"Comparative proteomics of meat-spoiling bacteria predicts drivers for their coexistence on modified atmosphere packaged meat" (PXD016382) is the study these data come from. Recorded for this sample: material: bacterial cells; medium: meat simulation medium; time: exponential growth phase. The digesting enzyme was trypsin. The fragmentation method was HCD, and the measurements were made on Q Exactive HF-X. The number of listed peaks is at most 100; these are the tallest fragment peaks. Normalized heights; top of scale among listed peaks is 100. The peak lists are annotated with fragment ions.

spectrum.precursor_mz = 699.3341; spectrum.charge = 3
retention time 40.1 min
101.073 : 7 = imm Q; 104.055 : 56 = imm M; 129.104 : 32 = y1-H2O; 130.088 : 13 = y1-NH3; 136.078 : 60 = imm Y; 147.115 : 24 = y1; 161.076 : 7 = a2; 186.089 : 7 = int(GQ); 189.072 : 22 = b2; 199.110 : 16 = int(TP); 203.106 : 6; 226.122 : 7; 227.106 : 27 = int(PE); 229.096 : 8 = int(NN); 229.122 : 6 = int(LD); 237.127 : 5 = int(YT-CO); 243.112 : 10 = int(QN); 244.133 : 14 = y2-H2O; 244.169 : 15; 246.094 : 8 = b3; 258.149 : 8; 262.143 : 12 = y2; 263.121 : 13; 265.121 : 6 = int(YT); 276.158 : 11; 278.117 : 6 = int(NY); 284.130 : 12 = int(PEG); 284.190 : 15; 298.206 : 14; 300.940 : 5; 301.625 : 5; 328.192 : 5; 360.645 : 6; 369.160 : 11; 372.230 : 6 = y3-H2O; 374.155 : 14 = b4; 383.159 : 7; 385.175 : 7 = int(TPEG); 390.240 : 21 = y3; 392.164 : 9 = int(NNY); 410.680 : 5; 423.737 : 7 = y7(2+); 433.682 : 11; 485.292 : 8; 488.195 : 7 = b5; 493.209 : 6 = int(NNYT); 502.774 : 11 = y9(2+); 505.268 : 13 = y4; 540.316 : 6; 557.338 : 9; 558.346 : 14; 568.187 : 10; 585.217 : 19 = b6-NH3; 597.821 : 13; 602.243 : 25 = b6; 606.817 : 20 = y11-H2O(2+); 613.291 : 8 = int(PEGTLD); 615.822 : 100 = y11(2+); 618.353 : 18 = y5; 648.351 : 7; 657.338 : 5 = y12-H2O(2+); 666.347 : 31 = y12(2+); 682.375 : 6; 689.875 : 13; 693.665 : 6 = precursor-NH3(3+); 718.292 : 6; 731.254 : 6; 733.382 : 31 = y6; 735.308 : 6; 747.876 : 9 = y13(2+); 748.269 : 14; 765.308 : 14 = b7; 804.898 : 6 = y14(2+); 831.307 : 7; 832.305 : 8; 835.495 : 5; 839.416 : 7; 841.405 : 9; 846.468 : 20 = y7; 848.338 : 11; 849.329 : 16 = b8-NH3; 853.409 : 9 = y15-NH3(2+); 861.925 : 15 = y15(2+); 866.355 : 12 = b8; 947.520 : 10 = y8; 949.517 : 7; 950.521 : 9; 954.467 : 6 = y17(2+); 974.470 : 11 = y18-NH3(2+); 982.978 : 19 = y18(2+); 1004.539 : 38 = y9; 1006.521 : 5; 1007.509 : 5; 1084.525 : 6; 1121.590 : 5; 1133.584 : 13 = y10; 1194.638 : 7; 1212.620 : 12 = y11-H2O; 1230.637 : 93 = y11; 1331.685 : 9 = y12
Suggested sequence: MGGQNNYTPEGTLDIDKDK
Confidence: almost certain, 99%
PTMs: none
Monoisotopic mass: 2094.9528 Da
Intensity explained: 74%
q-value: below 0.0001
Organism: Carnobacterium divergens